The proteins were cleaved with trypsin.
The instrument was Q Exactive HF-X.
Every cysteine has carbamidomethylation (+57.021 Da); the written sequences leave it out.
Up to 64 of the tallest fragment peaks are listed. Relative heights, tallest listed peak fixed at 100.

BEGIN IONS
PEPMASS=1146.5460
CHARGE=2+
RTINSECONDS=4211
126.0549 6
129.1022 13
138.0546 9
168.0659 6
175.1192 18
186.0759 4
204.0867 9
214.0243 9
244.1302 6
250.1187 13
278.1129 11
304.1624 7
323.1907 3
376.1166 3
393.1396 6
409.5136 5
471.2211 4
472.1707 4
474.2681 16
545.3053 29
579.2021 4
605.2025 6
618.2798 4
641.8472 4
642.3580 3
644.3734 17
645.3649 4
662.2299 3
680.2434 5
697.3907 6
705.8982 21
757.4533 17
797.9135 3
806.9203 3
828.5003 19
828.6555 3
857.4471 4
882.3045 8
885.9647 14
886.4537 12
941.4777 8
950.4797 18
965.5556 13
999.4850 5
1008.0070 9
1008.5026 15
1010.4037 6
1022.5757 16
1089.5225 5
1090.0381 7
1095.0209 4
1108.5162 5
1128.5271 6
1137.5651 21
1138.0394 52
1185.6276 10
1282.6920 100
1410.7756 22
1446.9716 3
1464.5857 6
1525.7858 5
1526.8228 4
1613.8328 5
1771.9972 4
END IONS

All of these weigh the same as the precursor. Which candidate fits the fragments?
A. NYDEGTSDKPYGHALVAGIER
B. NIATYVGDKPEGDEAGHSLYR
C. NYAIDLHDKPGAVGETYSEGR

Option A: NYDEGTSDKPYGHALVAGIER. How many b and y ions match? 28 for A, 2 for B and 4 for C.

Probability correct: 0.99
Fragment ions: 175.12 -> y1, 244.13 -> int DK, 250.12 -> a2, 278.11 -> b2, 304.16 -> y2, 376.12 -> b3-NH3, 393.14 -> b3, 474.27 -> y4, 545.31 -> y5, 579.20 -> b5, 641.85 -> y12^2, 644.37 -> y6, 662.23 -> b6-H2O, 680.24 -> b6, 697.39 -> y13-NH3^2, 705.90 -> y13^2, 757.45 -> y7, 797.91 -> y15-H2O^2, 806.92 -> y15^2, 828.50 -> y8, 857.45 -> y16^2, 882.30 -> b8, 885.96 -> y17^2, 941.48 -> y18-H2O^2, 950.48 -> y18^2, 965.56 -> y9, 999.49 -> y19-NH3^2, 1008.01 -> y19^2, 1008.50 -> y19^2+i, 1010.40 -> b9, 1022.58 -> y10, 1089.52 -> y20^2, 1137.57 -> precursor-H2O^2, 1138.04 -> precursor-NH3^2, 1185.63 -> y11, 1282.69 -> y12, 1410.78 -> y13, 1464.59 -> b13, 1525.79 -> y14